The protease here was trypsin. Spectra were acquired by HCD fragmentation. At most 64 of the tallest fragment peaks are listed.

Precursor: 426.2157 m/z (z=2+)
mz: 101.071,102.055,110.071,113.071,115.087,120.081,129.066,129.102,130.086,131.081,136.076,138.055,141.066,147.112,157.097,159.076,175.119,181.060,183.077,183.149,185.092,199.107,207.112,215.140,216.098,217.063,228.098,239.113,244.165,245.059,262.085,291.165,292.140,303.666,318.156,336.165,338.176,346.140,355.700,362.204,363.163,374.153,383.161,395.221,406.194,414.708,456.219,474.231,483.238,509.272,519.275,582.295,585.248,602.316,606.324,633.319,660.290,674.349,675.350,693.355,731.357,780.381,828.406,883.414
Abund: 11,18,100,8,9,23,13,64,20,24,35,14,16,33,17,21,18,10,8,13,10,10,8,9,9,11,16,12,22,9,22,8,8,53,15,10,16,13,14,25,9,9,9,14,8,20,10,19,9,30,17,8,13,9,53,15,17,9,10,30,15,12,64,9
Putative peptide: ASSPFSQK
Reliability: near certain, 99%
Lower-ranked matches: none in contention
Modified residues: none | Calculated monoisotopic mass: 850.4185 Da | Explained intensity: 39% | Backbone bonds with an ion: 6 of 7 | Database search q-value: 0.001 | Neutral mass: 850.417 Da | Peptide ends: one end was not made by the enzyme | Order taken from the database: S6-Q7
What each peak is: Imm-Q at 101.071, Imm-F at 120.081, y1-H2O at 129.102, y1-NH3 at 130.086, a2 at 131.081, b2-H2O at 141.066, y1 at 147.112, b2 at 159.076, b3-H2O at 228.098, y5(2+) at 303.666, y6-H2O(2+) at 338.176, y3 at 362.204, int FSQ at 363.163, y4 at 509.272, y5 at 606.324, y6-H2O at 675.350, y6 at 693.355, y7 at 780.381